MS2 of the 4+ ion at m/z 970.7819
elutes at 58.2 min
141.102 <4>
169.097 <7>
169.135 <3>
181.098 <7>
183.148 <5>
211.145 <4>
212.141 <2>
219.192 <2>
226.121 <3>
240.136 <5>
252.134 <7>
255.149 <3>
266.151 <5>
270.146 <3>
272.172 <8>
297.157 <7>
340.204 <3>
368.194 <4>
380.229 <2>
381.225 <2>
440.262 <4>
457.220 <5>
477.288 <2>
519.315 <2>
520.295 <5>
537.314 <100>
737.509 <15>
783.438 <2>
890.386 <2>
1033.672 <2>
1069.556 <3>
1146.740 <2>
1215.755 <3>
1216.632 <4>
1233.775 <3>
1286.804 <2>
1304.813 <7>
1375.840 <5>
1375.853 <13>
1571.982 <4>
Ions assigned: y2 (272.172) | y4 (440.262) | y5 (537.314) | y7 (783.438) | y10 (1069.556) | y11 (1216.632) | b1 (737.509) | b5 (1033.672) | b6 (1146.740) | b7 (1233.775) | b8 (1304.813) | b9 (1375.853) | b11 (1571.982) | y2-NH3 (255.149) | y5-NH3 (520.295) | b7-H2O (1215.755) | b8-H2O (1286.804) | int. PA-CO (141.102) | int. PA (169.097) | int. PL-CO (183.148) | int. PL (211.145) | int. GAP (226.121) | int. PAA (240.136) | int. PTA-H2O (252.134) | int. PPA (266.151) | int. PTA (270.146) | int. PAAG (297.157) | int. PAAGA (368.194)
Possible sequences:
1. (itraq8)-K(itraq8)PAAGLSAAPVPTAPAAGAPLMDFGNDFVPPAPR - 90%
Modifications: an iTRAQ 8-plex tag on the N-terminus and an iTRAQ 8-plex tag on K1 | Formula: C163[13C]14H279N45[15N]2O48S | Mass error: +0.5 ppm | Intensity explained: 86% | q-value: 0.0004 | From protein: Reticulon-4 (RTN4, Q9NQC3) | Protein's organism: Homo sapiens | Measured neutral mass: 3879.098 Da | Order not shown by the fragments: P2-G5, P10-V11, P12-D23, G25-D27, F28-V29, P31-A32, P33-R34

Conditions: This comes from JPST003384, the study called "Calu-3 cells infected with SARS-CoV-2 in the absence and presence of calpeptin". Species sampled: Homo sapiens. Cell lysate proteins digested and fractionated (apparently cation exchange, CEX fractions); 85 min LC gradient on a TripleTOF 5600. The sample: strain: Calu-3; material: cells. Digest: trypsin. Run on TripleTOF 5600.